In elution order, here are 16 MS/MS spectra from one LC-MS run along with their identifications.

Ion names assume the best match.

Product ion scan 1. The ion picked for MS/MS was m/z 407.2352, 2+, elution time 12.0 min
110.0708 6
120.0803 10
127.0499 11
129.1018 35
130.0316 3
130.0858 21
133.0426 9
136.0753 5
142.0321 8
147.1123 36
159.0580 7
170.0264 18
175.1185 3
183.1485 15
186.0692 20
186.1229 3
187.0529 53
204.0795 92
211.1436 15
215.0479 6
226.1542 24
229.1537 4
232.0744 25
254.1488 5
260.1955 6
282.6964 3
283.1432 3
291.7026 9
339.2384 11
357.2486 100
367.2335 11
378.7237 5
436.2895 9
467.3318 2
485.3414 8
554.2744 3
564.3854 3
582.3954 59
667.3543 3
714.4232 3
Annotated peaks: 129.1018 y_1-H2O; 130.0858 y_1-NH3; 147.1123 y_1; 183.1485 PI-CO internal; 204.0795 a_2; 211.1436 PI internal; 226.1542 PK internal; 232.0744 b_2; 260.1955 y_2; 291.7026 y_5++; 339.2384 y_3-H2O; 357.2486 y_3; 378.7237 y_6++; 436.2895 PKPI internal; 467.3318 y_4-H2O; 485.3414 y_4; 554.2744 b_5; 582.3954 y_5; 667.3543 b_6
Best match: GC[+71.0371]PKPIK
Posterior probability: 90%

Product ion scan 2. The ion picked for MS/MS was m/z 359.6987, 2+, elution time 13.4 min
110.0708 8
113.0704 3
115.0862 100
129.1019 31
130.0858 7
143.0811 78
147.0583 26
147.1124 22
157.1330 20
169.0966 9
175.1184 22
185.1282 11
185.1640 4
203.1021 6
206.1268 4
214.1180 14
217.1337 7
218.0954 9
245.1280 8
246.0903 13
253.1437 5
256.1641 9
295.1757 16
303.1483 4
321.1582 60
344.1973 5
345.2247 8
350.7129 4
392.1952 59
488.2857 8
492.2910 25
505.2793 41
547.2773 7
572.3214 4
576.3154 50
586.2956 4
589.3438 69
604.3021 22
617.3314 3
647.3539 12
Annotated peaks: 115.0862 a_2; 129.1019 y_1-H2O; 130.0858 y_1-NH3; 143.0811 b_2; 147.1124 y_1; 157.1330 AL-CO internal; 185.1282 AL internal; 214.1180 b_3; 218.0954 AC[+71.0371]-CO internal; 246.0903 AC[+71.0371] internal; 253.1437 y_4++; 256.1641 AAL internal; 303.1483 y_2-H2O; 321.1582 y_2; 392.1952 y_3; 505.2793 y_4; 576.3154 y_5; 647.3539 y_6
Best match: AAALAC[+71.0371]K
Posterior probability: 90%

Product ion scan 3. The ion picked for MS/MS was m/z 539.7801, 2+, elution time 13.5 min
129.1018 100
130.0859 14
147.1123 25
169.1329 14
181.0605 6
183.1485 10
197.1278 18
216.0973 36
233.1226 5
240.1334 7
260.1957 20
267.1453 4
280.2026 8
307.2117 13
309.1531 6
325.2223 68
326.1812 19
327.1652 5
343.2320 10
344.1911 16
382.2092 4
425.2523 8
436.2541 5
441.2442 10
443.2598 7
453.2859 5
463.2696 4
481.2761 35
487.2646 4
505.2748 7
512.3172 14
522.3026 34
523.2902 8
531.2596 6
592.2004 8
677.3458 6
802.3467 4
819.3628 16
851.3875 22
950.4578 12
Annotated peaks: 129.1018 y_1-H2O; 130.0859 y_1-NH3; 147.1123 y_1; 260.1957 y_2; 677.3458 y_6; 819.3628 b_7; 851.3875 y_7; 950.4578 y_8
Best match: KVC[+71.0371]STNDLK
Posterior probability: 90%

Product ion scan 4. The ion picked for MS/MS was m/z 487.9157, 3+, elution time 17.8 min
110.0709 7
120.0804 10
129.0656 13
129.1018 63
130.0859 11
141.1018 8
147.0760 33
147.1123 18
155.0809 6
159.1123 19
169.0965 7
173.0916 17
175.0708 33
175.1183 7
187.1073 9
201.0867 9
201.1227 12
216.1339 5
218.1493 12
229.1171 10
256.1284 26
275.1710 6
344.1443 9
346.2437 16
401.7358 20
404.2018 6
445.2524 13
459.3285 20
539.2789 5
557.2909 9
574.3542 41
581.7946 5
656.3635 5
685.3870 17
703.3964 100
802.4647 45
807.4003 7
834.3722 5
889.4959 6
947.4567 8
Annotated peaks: 129.1018 y_1-H2O; 130.0859 y_1-NH3; 147.1123 y_1; 173.0916 a_2; 201.0867 b_2; 275.1710 y_2; 581.7946 y_9++; 834.3722 y_6; 947.4567 y_7
Best match: AEVSKLEQQC[+71.0371]QK
Posterior probability: 90%

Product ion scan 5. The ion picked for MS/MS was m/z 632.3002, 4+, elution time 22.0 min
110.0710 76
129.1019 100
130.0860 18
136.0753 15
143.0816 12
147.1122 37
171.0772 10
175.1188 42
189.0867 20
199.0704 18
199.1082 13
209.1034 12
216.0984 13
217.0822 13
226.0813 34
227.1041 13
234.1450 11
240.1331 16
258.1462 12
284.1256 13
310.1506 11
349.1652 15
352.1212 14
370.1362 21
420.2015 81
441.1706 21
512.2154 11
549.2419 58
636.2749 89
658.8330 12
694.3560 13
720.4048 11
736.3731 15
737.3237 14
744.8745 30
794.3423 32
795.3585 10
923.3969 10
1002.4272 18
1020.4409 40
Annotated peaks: 110.0710 imm H; 143.0816 AA internal; 171.0772 TS-H2O internal; 175.1188 y_1; 189.0867 TS internal; 199.0704 SE-H2O internal; 199.1082 TP internal; 209.1034 HA internal; 216.0984 a_2; 217.0822 SE internal; 226.0813 b_2-H2O; 227.1041 PE internal; 240.1331 EK-H2O internal; 258.1462 EK internal; 284.1256 PEG internal; 310.1506 HAT internal; 349.1652 y_2; 370.1362 b_4-H2O; 420.2015 y_3; 441.1706 b_5-H2O; 549.2419 y_4; 636.2749 y_5; 658.8330 b_13-H2O++; 694.3560 b_14-H2O++; 737.3237 y_6; 744.8745 b_15-H2O++; 794.3423 y_7; 1002.4272 y_9-H2O; 1020.4409 y_9
Best match: ENSGAAEKPVTIHATPEGTSEAC[+71.0371]R
Posterior probability: 90%

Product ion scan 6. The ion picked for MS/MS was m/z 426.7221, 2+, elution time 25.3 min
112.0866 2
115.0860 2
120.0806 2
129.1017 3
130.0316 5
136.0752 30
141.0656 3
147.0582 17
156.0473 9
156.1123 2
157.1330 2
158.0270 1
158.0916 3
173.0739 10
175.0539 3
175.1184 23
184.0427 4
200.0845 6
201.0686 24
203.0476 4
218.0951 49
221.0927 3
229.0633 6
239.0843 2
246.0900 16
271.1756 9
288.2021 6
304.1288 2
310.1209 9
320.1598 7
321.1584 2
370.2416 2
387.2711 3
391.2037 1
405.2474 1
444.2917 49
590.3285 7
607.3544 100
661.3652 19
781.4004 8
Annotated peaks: 112.0866 imm R-NH3; 136.0752 imm Y; 158.0916 y_1-NH3; 175.1184 y_1; 218.0951 a_2; 221.0927 YG internal; 246.0900 b_2; 271.1756 y_2-NH3; 288.2021 y_2; 320.1598 YGV internal; 370.2416 y_3-NH3; 387.2711 y_3; 391.2037 y_6++; 444.2917 y_4; 590.3285 y_5-NH3; 607.3544 y_5; 781.4004 y_6
Best match: AC[+71.0371]YGVLR
Posterior probability: 90%

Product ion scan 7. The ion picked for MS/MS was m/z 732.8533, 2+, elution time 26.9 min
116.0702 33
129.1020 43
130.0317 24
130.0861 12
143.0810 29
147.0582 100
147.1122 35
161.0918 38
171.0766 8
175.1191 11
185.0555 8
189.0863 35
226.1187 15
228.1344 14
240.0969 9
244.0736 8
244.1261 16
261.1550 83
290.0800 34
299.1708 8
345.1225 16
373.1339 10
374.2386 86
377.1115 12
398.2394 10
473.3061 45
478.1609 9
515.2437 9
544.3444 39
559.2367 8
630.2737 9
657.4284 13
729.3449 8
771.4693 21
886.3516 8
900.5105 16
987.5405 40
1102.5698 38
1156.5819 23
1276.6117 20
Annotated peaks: 129.1020 y_1-H2O; 130.0861 y_1-NH3; 147.1122 y_1; 161.0918 a_2; 171.0766 b_2-H2O; 189.0863 b_2; 228.1344 NL internal; 244.1261 y_2-NH3; 261.1550 y_2; 290.0800 C[+71.0371]D internal; 299.1708 NLA internal; 345.1225 b_3-H2O; 374.2386 y_3; 377.1115 C[+71.0371]DS internal; 398.2394 NLAV internal; 473.3061 y_4; 478.1609 b_4; 544.3444 y_5; 657.4284 y_6; 771.4693 y_7; 900.5105 y_8; 987.5405 y_9; 1102.5698 y_10; 1276.6117 y_11
Best match: STC[+71.0371]DSENLAVINK
Posterior probability: 90%

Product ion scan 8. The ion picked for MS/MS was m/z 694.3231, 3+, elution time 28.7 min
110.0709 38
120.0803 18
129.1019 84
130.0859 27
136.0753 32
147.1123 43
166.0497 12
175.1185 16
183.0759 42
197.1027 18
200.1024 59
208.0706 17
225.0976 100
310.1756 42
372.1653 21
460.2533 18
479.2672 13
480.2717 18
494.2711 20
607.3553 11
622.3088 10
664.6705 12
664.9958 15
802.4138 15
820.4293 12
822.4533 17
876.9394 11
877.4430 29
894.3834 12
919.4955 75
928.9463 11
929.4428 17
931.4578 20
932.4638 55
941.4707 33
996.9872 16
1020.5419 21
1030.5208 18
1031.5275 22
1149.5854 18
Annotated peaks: 110.0709 imm H; 120.0803 imm F; 175.1185 y_1; 197.1027 a_2; 225.0976 b_2; 372.1653 b_3; 460.2533 y_8++; 494.2711 y_4; 607.3553 y_5; 919.4955 y_8; 928.9463 y_15++; 929.4428 y_15++ iso1; 1020.5419 y_9; 1149.5854 y_10
Best match: SHFEC[+71.0371]EKETPQSLAFTR
Posterior probability: 90%

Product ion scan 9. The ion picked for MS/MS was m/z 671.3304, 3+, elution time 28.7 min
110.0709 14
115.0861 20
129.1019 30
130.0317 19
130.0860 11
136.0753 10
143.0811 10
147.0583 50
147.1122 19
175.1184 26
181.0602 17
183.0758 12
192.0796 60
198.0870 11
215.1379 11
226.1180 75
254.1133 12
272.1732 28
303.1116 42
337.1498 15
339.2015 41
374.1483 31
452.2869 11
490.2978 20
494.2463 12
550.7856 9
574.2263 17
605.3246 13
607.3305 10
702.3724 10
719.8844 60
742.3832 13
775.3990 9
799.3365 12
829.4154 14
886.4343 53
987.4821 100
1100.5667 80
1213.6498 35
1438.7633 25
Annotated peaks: 110.0709 imm H; 115.0861 AA-CO internal; 143.0811 AA internal; 147.0583 a_1; 175.1184 y_1; 215.1379 IT internal; 226.1180 PQ internal; 303.1116 b_2; 339.2015 PQI internal; 374.1483 b_3; 452.2869 PQII internal; 490.2978 y_4; 494.2463 y_9++; 550.7856 y_10++; 574.2263 b_5; 605.3246 y_5; 607.3305 y_11++; 719.8844 y_13++; 742.3832 y_6; 775.3990 y_14-H2O++; 799.3365 b_7; 829.4154 y_7; 886.4343 y_8; 987.4821 y_9; 1100.5667 y_10; 1213.6498 y_11; 1438.7633 y_13
Best match: C[+71.0371]QAAEPQIITGSHDTTIR
Posterior probability: 90%

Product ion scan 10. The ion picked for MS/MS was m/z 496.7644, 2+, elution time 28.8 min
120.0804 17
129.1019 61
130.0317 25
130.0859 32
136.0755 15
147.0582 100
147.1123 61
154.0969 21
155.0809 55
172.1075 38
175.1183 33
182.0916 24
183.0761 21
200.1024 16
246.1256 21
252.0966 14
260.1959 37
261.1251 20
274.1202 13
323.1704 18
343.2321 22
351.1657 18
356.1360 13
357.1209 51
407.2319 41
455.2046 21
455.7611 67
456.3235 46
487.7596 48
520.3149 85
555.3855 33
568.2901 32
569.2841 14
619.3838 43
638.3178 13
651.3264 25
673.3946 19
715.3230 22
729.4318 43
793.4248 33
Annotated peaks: 129.1019 y_1-H2O; 130.0859 y_1-NH3; 147.1123 y_1; 172.1075 a_2; 182.0916 b_2-H2O; 183.0761 b_2-NH3; 200.1024 b_2; 246.1256 C[+71.0371]V-CO internal; 260.1959 y_2; 261.1251 LM[+15.9949] internal; 274.1202 C[+71.0371]V internal; 343.2321 y_3-CH4SO; 356.1360 b_3-H2O; 357.1209 b_3-NH3; 407.2319 y_3; 455.2046 b_4-H2O; 487.7596 p-H2O++; 520.3149 y_4; 555.3855 y_5-CH4SO; 568.2901 b_5-H2O; 619.3838 y_5; 715.3230 b_6-H2O; 729.4318 y_6-CH4SO; 793.4248 y_6
Best match: QAC[+71.0371]VLM[+15.9949]IK
Posterior probability: 90%

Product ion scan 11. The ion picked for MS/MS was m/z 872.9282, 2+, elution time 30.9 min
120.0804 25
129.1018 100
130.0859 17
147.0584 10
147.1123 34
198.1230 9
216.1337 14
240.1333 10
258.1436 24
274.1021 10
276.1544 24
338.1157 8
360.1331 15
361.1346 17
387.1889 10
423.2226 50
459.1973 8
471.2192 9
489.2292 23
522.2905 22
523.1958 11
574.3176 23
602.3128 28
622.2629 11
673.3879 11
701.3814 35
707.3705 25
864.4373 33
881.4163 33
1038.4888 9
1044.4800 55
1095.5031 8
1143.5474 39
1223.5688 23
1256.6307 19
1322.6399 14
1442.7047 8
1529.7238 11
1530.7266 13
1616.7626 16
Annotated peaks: 120.0804 imm F; 129.1018 y_1-H2O; 130.0859 y_1-NH3; 147.1123 y_1; 198.1230 b_2-H2O; 216.1337 b_2; 258.1436 y_2-H2O; 274.1021 SGE internal; 276.1544 y_2; 338.1157 YC[+71.0371] internal; 360.1331 C[+71.0371]GQ internal; 361.1346 SSGE internal; 387.1889 SGEI internal; 423.2226 y_3; 459.1973 C[+71.0371]GQV internal; 471.2192 b_5-H2O; 489.2292 b_5; 522.2905 y_4; 523.1958 YC[+71.0371]GQ internal; 574.3176 a_6; 602.3128 b_6; 673.3879 a_7; 701.3814 b_7; 707.3705 y_6; 864.4373 b_8; 881.4163 y_7; 1038.4888 b_9; 1044.4800 y_8; 1095.5031 b_10; 1143.5474 y_9; 1223.5688 b_11; 1256.6307 y_10; 1322.6399 b_12; 1442.7047 y_12; 1529.7238 y_13; 1530.7266 y_13 iso1; 1616.7626 y_14
Best match: KSSGEIVYC[+71.0371]GQVFEK
Posterior probability: 90%

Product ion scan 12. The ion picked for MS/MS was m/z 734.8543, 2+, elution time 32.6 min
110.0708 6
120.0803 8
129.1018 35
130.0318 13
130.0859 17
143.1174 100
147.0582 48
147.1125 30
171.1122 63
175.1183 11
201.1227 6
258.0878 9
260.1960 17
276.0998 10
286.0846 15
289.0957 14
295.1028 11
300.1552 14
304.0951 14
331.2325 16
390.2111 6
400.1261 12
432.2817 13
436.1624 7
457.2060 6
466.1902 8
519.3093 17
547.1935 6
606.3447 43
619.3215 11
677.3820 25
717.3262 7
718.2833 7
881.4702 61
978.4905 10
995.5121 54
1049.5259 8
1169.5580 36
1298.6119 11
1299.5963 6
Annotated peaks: 120.0803 imm F; 129.1018 y_1-H2O; 130.0859 y_1-NH3; 143.1174 a_2; 147.1125 y_1; 171.1122 b_2; 260.1960 y_2; 276.0998 EC[+71.0371]-CO internal; 286.0846 EC[+71.0371]-H2O internal; 289.0957 C[+71.0371]N internal; 300.1552 b_3; 304.0951 EC[+71.0371] internal; 331.2325 y_3; 432.2817 y_4; 436.1624 C[+71.0371]NF internal; 519.3093 y_5; 606.3447 y_6; 677.3820 y_7; 718.2833 b_6-NH3; 881.4702 y_9; 978.4905 y_10-NH3; 995.5121 y_10; 1169.5580 y_11; 1298.6119 y_12
Best match: GLEC[+71.0371]NFGASSTALK
Posterior probability: 90%

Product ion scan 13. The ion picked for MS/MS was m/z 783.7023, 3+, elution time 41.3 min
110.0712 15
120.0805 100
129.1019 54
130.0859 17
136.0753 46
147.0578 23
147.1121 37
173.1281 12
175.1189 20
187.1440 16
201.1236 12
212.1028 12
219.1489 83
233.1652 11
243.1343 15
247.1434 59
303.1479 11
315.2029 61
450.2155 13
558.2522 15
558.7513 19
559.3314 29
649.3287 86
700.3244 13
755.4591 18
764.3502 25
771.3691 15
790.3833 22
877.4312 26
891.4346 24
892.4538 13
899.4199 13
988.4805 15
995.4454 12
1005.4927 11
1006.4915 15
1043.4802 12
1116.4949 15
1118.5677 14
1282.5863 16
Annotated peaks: 120.0805 imm F; 129.1019 y_1-H2O; 130.0859 y_1-NH3; 136.0753 imm Y; 147.1121 y_1; 201.1236 y_2-NH3; 219.1489 a_2; 243.1343 LE internal; 247.1434 b_2; 303.1479 C[+71.0371]K internal; 315.2029 y_3; 450.2155 FC[+71.0371]K internal; 559.3314 y_5; 771.3691 b_13-H2O++; 790.3833 y_7; 891.4346 y_8; 995.4454 y_17++; 1043.4802 y_18-NH3++; 1116.4949 y_19-H2O++; 1282.5863 y_12
Best match: VFLEFC[+71.0371]KENGGYTGC[+71.0371]PFPAK
Posterior probability: 90%

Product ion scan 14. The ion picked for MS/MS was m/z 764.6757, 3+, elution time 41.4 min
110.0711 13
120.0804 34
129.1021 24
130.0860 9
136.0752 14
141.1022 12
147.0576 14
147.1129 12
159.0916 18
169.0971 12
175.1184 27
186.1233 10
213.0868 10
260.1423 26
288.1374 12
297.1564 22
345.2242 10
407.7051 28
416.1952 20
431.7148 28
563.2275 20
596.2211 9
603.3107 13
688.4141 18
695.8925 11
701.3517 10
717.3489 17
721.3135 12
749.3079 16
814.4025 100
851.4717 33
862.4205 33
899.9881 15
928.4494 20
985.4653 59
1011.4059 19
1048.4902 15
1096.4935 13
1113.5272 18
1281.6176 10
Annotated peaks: 120.0804 imm F; 141.1022 PA-CO internal; 147.0576 a_1; 159.0916 imm W; 169.0971 PA internal; 175.1184 y_1; 213.0868 DP internal; 260.1423 a_2; 288.1374 b_2; 297.1564 PAQ internal; 345.2242 y_3; 407.7051 y_7++; 416.1952 b_3; 563.2275 b_4; 603.3107 y_5; 717.3489 y_6; 721.3135 a_5; 749.3079 b_5; 814.4025 y_7; 928.4494 y_8; 985.4653 y_9; 1011.4059 b_7; 1096.4935 y_10-NH3; 1113.5272 y_10; 1281.6176 y_12
Best match: C[+71.0371]IQM[+15.9949]WFDPAQGNPNEEVAR
Posterior probability: 90%

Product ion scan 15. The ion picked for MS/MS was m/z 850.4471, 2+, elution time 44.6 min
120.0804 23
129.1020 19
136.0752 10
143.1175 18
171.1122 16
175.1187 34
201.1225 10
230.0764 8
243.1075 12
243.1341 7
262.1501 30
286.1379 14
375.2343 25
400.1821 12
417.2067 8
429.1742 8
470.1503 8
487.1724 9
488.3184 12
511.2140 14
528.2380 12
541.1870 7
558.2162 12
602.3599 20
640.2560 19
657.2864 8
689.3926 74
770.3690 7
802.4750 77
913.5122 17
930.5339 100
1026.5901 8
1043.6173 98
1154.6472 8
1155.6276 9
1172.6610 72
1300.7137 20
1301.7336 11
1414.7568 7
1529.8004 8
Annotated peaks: 143.1175 a_2; 171.1122 b_2; 175.1187 y_1; 201.1225 LS internal; 230.0764 DN internal; 243.1075 NQ internal; 243.1341 EL internal; 262.1501 y_2; 286.1379 b_3; 375.2343 y_3; 400.1821 b_4; 429.1742 ADNQ internal; 488.3184 y_4; 511.2140 b_5-NH3; 528.2380 b_5; 602.3599 y_5; 640.2560 b_6-NH3; 657.2864 b_6; 689.3926 y_6; 770.3690 b_7; 802.4750 y_7; 913.5122 y_8-NH3; 930.5339 y_8; 1026.5901 y_9-NH3; 1043.6173 y_9; 1154.6472 y_10-H2O; 1155.6276 y_10-NH3; 1172.6610 y_10; 1300.7137 y_11; 1414.7568 y_12; 1529.8004 y_13
Best match: VADNQELQLSNLLSR
Posterior probability: 99%
Monoisotopic mass: 1698.8901 Da | Share of listed intensity explained: 88%

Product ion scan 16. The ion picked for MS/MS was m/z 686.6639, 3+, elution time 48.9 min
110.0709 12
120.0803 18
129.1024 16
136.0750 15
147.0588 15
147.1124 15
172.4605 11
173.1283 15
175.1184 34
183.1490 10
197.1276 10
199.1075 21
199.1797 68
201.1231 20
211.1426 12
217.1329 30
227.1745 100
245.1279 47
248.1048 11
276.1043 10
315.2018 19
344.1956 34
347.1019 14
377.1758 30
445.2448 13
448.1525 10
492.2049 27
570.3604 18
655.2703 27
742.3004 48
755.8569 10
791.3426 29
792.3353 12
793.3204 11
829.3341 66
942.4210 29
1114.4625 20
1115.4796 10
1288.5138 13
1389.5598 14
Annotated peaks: 120.0803 imm F; 136.0750 imm Y; 173.1283 VT-CO internal; 175.1184 y_1; 197.1276 VP internal; 199.1797 a_2; 201.1231 VT internal; 217.1329 PF-CO internal; 227.1745 b_2; 245.1279 PF internal; 344.1956 VPF internal; 347.1019 C[+71.0371]GD internal; 377.1758 y_3; 445.2448 PFVT internal; 448.1525 TC[+71.0371]GD internal; 492.2049 y_4; 570.3604 b_5; 655.2703 y_5; 742.3004 y_6; 829.3341 y_7; 942.4210 y_8; 1114.4625 y_10; 1288.5138 y_11; 1389.5598 y_12
Best match: IIVPFVTC[+71.0371]GDLSSYDSDR
Posterior probability: 90%

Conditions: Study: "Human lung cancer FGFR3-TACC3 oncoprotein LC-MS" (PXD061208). The analysed material came from Homo sapiens. Conditions of this sample: strain: A549; material: cell lysate immunoprecipitate; genotype: FGFR3 overexpression; extract: anti-FLAG immunoprecipitation. The digesting enzyme was trypsin. Acquired on Orbitrap Exploris 480 with HCD.